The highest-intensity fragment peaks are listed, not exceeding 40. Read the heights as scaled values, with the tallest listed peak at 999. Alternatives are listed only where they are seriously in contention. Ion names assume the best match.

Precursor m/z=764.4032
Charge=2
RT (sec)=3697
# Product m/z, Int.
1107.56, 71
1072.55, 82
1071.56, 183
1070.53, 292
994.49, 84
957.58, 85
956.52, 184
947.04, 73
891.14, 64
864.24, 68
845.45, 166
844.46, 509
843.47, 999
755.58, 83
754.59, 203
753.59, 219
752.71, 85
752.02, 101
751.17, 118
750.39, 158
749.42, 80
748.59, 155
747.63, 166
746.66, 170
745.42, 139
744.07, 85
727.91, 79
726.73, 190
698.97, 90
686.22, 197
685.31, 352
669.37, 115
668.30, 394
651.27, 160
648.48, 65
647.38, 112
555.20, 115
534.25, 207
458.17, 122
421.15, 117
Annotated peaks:
ion	m/z
y3 +MDR	421.15
y4 +L	534.25
y5 +I	647.38
y7 +PV	843.47
y8 +I	956.52
y9 +N	1070.53
b5	458.17
b7 +NI	685.31
b10 +PVI	994.49
b11 +L	1107.56
b6-NH3	555.20
b7-NH3	668.30
b7-NH3 iso1	669.37
b7 iso1	686.22
y7 iso1	844.46
y8 iso1	957.58
y9 iso1	1071.56
Proposed peptide: SANNANIPVILMDR
ID confidence: 99%
Mass error: +2.8 ppm
Explained intensity: 60%
Bonds covered: 6 of 13
Precursor neutral mass: 1526.792 Da
Stretches of unproven order: S1-A5, P8-V9, M12-R14

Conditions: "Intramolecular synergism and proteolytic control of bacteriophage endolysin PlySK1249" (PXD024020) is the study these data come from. Species listed for the study: Streptococcus agalactiae FSL S3-026 and Streptococcus dysgalactiae subsp. equisimilis SK1249. Digested with trypsin. Fragment m/z values are accurate only to about 0.5.